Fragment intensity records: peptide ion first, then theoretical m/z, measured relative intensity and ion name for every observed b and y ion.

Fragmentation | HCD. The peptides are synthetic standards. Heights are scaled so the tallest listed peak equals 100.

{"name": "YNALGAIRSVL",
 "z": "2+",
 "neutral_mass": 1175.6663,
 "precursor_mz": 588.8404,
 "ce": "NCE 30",
 "m_z": [1045.5789, 1013.6102, 946.5105, 899.5673, 859.4785, 828.5302, 715.4461, 658.4246, 587.3875, 474.3035, 473.7589, 462.2347, 349.1506, 278.1135, 132.1019],
 "i": [2, 8, 2, 41, 2, 39, 100, 10, 11, 6, 1, 3, 59, 62, 2],
 "annotation": ["b10", "y10", "b9", "y9", "b8", "y8", "y7", "y6", "y5", "y4", "b9++", "b4", "b3", "b2", "y1"]}

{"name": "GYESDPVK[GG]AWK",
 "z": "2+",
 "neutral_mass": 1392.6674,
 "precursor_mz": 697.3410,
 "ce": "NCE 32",
 "m_z": [1173.5898, 1044.5472, 957.5153, 842.4883, 748.3148, 745.4355, 646.3671, 437.1667, 421.7478, 404.2292, 350.1347, 333.1921, 221.0921, 147.1128],
 "i": [21, 50, 18, 100, 4, 7, 28, 6, 18, 16, 13, 12, 54, 25],
 "annotation": ["y9", "y8", "y7", "y6", "b7", "y5", "y4", "b4", "y6++", "y3", "b3", "y2", "b2", "y1"]}

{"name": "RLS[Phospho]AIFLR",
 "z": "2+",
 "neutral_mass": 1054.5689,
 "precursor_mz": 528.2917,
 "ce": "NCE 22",
 "m_z": [881.4645, 786.3910, 768.3804, 621.3120, 619.3926, 548.3555, 437.1908, 435.2714, 288.2030, 270.1924, 175.1190],
 "i": [59, 51, 32, 46, 100, 18, 20, 69, 27, 73, 71],
 "annotation": ["b7", "y6", "b6", "b5", "y5", "y4", "b3", "y3", "y2", "b2", "y1"]}

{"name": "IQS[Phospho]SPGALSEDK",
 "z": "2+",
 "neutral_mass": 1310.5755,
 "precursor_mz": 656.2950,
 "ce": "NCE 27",
 "m_z": [1070.4402, 903.4418, 816.4098, 719.3570, 662.3356, 599.7530, 591.2985, 478.2144, 409.1483, 408.7085, 391.1823, 262.1397, 242.1499, 147.1128],
 "i": [76, 32, 100, 16, 7, 48, 17, 39, 10, 17, 7, 13, 78, 10],
 "annotation": ["y10", "y9", "y8", "y7", "y6", "y11++", "y5", "y4", "b3", "y8++", "y3", "y2", "b2", "y1"]}

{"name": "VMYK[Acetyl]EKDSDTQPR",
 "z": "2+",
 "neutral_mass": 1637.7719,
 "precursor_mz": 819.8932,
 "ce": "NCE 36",
 "m_z": [1408.6703, 1245.6069, 1075.5015, 946.4589, 818.3639, 770.3590, 704.8388, 703.3369, 623.3071, 501.2780, 272.1717, 231.1162, 175.1190],
 "i": [30, 34, 89, 58, 64, 12, 44, 56, 50, 100, 28, 41, 7],
 "annotation": ["y11", "y10", "y9", "y8", "y7", "y12++", "y11++", "y6", "y10++", "y4", "y2", "b2", "y1"]}

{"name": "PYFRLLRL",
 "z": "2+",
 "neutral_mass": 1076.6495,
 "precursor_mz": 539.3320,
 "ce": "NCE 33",
 "m_z": [790.4610, 677.3770, 564.2929, 514.3712, 490.8056, 473.7847, 409.2740, 401.2871, 288.2030, 261.1234, 132.1019],
 "i": [38, 13, 20, 28, 16, 100, 12, 25, 14, 55, 32],
 "annotation": ["b6", "b5", "b4", "y4", "y7++", "b7++", "y6++", "y3", "y2", "b2", "y1"]}

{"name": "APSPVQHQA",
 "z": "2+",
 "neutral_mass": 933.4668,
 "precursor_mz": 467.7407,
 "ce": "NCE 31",
 "m_z": [863.4370, 766.3842, 717.3679, 679.3522, 582.2994, 580.3090, 483.2310, 432.2221, 383.6957, 355.1725, 340.1797, 256.1292, 218.1135, 169.0972],
 "i": [8, 65, 6, 100, 18, 2, 19, 33, 12, 47, 65, 24, 12, 53],
 "annotation": ["y8", "y7", "b7", "y6", "y5", "b6", "y4", "y8++", "y7++", "y3", "y6++", "b3", "y2", "b2"]}